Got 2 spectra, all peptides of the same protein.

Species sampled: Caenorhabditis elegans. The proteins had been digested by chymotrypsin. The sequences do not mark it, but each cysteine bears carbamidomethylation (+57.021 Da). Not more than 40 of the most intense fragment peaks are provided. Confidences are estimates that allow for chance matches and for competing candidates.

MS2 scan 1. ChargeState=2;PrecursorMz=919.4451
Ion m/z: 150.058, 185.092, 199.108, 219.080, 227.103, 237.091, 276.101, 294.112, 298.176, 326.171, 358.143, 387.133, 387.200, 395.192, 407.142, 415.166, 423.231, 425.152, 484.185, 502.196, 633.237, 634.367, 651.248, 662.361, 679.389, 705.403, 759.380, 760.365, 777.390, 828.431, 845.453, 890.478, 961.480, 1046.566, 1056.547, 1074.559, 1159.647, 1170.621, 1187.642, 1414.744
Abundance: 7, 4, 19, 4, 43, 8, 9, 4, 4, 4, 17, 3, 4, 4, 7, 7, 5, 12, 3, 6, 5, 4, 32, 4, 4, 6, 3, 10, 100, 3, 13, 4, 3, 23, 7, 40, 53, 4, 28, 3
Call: RTEKFDPSLIPEMGSM
Estimated probability: 99%
Peak labels:
| m/z | ion |
|---|---|
| 777.39 | b6 |
| 1159.65 | a10 |
| 227.10 | internal-PE |
| 1074.56 | b9 |
| 651.25 | y6 |
| 1187.64 | b10 |
| 1046.57 | a9 |
| 199.11 | internal-PE-CO |
| 358.14 | internal-PEM |
| 425.15 | y4 |
| 760.37 | b6-NH3 |
| 276.10 | y3-H2O |
| 237.09 | y2 |
| 1056.55 | b9-H2O |
| 407.14 | y4-H2O |
| 150.06 | y1 |
| 415.17 | internal-PEMG |
| 502.20 | internal-PEMGS |
| 633.24 | y6-H2O |
| 219.08 | y2-H2O |
| 387.20 | b3 |
| 185.09 | internal-PS |
| 1170.62 | b10-NH3 |
| 634.37 | a5 |
| 298.18 | internal-PSL |
| 662.36 | b5 |
| 294.11 | y3 |
| 961.48 | b8 |
| 759.38 | b6-H2O |

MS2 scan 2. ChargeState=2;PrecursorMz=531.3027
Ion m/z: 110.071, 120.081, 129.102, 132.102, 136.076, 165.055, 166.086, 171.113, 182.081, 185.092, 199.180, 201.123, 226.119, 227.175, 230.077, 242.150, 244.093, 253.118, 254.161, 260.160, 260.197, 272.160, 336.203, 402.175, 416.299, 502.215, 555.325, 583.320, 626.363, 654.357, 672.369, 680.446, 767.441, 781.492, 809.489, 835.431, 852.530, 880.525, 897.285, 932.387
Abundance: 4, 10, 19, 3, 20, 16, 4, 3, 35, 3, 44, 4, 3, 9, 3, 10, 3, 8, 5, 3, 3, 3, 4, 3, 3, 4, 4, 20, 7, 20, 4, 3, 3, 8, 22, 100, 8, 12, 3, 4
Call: LLPRVTEAY
Estimated probability: 99%
Peak labels:
| m/z | ion |
|---|---|
| 835.43 | y7 |
| 199.18 | a2 |
| 182.08 | y1 |
| 809.49 | b7 |
| 654.36 | internal-PRVTEA |
| 583.32 | internal-PRVTE |
| 136.08 | immonium Y |
| 880.53 | b8 |
| 227.18 | b2 |
| 852.53 | a8 |
| 781.49 | a7 |
| 253.12 | y2 |
| 254.16 | internal-PR |
| 201.12 | internal-VT |
| 680.45 | b6 |

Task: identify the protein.
Probable glutaryl-CoA dehydrogenase, mitochondrial (F54D5.7, Q20772).

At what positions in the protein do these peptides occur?
LLPRVTEAY (51-59), RTEKFDPSLIPEMGSM (60-75).

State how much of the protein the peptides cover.
25 of 409 residues covered (6%).